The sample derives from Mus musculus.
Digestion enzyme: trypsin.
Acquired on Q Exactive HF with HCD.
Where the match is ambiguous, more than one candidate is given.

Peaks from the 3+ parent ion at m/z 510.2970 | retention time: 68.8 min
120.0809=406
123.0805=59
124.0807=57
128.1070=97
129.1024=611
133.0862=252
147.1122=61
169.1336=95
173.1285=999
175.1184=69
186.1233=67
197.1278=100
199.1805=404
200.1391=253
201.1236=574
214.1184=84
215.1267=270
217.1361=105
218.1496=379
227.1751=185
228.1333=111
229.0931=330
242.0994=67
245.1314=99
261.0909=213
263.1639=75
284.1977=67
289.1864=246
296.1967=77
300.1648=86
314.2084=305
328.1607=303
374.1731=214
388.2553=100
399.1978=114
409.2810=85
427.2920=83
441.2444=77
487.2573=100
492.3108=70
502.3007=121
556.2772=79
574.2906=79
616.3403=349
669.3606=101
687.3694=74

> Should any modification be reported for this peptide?
None to report.

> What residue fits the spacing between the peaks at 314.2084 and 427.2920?
Spacing 113.0836 -> leucine or isoleucine (L/I), residue mass 113.0841.

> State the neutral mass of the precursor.
In daltons, 1527.869, from (m/z − 1.00728) × 3.

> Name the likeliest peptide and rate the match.
TVLIMELINNVAKA
Match probability: 99%

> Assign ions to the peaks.
a2 at 173.13; b2 at 201.12; int. LI-CO at 199.18; y2 at 218.15; y6 at 616.34; int. NN at 229.09; b3 at 314.21; int. NNV at 328.16; y2-H2O at 200.14; y3 at 289.19; int. IME at 374.17; int. ME at 261.09; int. LI at 227.18; y5 at 502.30; int. NNVA at 399.20; int. IN at 228.13; int. IM-CO at 217.14; b6-H2O at 669.36; y4 at 388.26; int. LIME at 487.26; int. IM at 245.13; y6-NH3 2+ at 300.16; b4-H2O at 409.28; int. NV at 214.12; b4 at 427.29; int. INNV at 441.24; b3-H2O at 296.20; b6 at 687.37; int. NV-CO at 186.12

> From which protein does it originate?
ATP synthase F(1) complex catalytic subunit beta, mitochondrial (Atp5f1b, P56480), residues 213 to 226.

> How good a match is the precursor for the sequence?
The calculated m/z equals 510.2971; accordingly, the error equals -0.2 ppm.